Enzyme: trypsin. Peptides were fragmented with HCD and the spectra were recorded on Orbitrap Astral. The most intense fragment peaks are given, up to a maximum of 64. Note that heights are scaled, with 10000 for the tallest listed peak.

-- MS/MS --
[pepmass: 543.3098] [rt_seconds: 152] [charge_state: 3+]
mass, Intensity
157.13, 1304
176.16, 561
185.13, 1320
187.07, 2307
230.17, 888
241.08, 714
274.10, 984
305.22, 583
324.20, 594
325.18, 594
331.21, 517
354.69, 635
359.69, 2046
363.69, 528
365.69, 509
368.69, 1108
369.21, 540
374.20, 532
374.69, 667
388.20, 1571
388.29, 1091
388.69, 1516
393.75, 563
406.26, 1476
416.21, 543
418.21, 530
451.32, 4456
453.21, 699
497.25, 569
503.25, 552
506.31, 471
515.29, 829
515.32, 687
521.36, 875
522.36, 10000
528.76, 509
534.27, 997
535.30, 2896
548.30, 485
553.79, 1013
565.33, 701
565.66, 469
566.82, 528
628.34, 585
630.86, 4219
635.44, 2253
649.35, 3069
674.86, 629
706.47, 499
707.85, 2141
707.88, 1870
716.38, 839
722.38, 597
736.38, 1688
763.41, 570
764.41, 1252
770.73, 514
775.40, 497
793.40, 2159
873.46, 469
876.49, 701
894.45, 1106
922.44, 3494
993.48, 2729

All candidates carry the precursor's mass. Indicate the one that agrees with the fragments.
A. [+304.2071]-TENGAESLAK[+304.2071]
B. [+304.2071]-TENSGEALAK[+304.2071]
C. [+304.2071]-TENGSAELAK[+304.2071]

[+304.2071]-TENSGEALAK[+304.2071], listed as B. Matched b and y ions stand at 7 for A, 11 for B and 8 for C.

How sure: very high, 99%
Peak assignments:
ion	m/z
internal AL-CO	157.13
internal AL	185.13
internal GE	187.07
internal SGE	274.10
b1	406.26
y1	451.32
y2	522.36
b2	535.30
y3	635.44
b3	649.35
y4	706.47
b4	736.38
b5	793.40
a6	894.45
b6	922.44
b7	993.48